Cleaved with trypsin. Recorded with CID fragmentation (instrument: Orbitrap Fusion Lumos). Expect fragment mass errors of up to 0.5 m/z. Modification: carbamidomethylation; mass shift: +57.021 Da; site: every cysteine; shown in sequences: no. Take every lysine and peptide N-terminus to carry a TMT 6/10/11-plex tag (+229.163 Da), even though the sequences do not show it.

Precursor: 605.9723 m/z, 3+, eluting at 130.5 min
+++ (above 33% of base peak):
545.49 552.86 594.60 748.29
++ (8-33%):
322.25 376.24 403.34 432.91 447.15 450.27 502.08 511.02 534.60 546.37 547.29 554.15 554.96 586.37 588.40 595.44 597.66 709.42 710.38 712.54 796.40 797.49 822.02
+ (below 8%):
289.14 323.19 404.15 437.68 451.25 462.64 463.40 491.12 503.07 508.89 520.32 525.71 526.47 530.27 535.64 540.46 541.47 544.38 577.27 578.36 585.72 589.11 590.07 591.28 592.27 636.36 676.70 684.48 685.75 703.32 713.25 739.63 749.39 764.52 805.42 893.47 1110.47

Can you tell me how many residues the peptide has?
It contains 16 residues.

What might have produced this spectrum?
GLSGGFGSQSVCGAFR (0.99)

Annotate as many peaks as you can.
322.25 [y2+]; 376.24 [y3-NH3+]; 403.34 [b7++]; 447.15 [b8++]; 450.27 [y4+]; 451.25 [y4+ isotope]; 502.08 [b9-H2O++]; 511.02 [b9++]; 534.60 [y10++]; 544.38 [b4+]; 545.49 [b10-H2O++]; 554.15 [b10++]; 594.60 [b11-H2O++]; 703.32 [b13-H2O++]; 709.42 [y6+]; 712.54 [b13++]; 748.29 [b14++ or b6+]; 796.40 [y7+]; 805.42 [b7+]

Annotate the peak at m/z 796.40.
The ion observed at m/z 796.40 is y7+. It represents the last 7 residues (SVCGAFR), charge 1+.

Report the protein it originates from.
Keratin, type II cuticular Hb1 (Krt81, Q9ERE2), residues 40 to 55; it is shared, with other genes numbering 2.